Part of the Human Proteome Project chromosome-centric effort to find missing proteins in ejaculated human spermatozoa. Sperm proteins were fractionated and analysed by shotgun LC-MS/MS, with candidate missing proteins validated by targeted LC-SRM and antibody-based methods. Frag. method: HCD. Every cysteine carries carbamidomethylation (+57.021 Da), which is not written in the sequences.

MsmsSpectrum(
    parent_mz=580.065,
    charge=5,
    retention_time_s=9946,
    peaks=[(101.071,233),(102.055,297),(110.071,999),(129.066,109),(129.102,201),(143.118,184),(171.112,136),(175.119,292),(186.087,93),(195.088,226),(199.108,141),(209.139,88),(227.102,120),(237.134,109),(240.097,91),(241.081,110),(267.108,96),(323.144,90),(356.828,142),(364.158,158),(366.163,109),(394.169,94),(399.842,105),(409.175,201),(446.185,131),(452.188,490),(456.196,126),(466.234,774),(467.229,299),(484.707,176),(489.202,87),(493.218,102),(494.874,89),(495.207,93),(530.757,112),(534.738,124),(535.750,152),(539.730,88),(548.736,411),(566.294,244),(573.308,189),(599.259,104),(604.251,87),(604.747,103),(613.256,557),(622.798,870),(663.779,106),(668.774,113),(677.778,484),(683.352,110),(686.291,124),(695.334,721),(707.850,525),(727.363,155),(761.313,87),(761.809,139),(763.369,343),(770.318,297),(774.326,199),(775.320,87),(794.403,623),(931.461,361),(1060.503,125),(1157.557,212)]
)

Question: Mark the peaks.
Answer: 101.07 [imm Q], 102.06 [imm E], 110.07 [imm H], 143.12 [internal GL-28], 171.11 [internal GL], 175.12 [y1], 186.09 [internal GQ], 195.09 [b2], 199.11 [internal PE-28], 209.14 [internal HV-28], 227.10 [internal PE], 237.13 [internal HV], 267.11 [internal EH], 323.14 [b3], 364.16 [internal PEH], 366.16 [b10^3], 409.18 [b11^3], 452.19 [b4], 456.20 [b8^2], 466.23 [y7^2], 467.23 [y3], 484.71 [b9^2], 494.87 [b13^3], 495.21 [b13^3 M+1], 530.76 [y8^2], 539.73 [b10-18^2], 548.74 [b10^2], 566.29 [y4], 604.25 [b11-18^2], 604.75 [b11-17^2], 613.26 [b11^2], 622.80 [y10^2], 668.77 [b12-18^2], 677.78 [b12^2], 695.33 [y5], 707.85 [y12^2], 761.31 [b14-18^2], 761.81 [b14-17^2], 763.37 [y13-17^2], 770.32 [b14^2], 774.33 [b7], 794.40 [y6], 931.46 [y7], 1060.50 [y8], 1157.56 [y9]

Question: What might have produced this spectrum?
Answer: HGQEQGHHGQEEQGLSPEHVEVYER [confident]